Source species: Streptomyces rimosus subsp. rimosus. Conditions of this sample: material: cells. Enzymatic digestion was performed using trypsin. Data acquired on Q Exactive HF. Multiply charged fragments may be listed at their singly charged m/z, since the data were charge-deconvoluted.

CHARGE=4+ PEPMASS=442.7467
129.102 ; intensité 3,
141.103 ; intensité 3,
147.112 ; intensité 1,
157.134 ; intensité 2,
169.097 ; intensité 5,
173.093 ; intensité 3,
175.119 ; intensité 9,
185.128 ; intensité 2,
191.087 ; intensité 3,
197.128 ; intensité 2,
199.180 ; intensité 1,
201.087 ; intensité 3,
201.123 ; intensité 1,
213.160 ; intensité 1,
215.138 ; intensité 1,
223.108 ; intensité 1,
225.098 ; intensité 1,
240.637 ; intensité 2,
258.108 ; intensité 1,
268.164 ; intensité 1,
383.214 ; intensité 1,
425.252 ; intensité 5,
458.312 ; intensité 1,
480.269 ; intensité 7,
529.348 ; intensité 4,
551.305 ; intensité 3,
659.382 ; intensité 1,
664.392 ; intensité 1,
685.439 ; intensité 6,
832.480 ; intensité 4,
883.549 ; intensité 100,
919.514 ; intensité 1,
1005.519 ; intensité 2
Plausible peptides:
1) VPALSPFHSPAIAPHAR (99%)
Formula: C82H126N24O20
Precursor error: -0.2 ppm
Bond coverage: 9 of 16
Organism: Streptomyces rimosus
Measured neutral mass: 1766.958 Da
Order not fixed by the main ion series: V1-P2, L4-H8, P10-A11, H15-A16
Fragment matches: 175.119: y1; 197.128: b2; 240.637: y4²⁺; 268.164: b3; 383.214: y3; 480.269: y4; 551.305: y5; 664.392: y6; 832.480: y8; 919.514: y9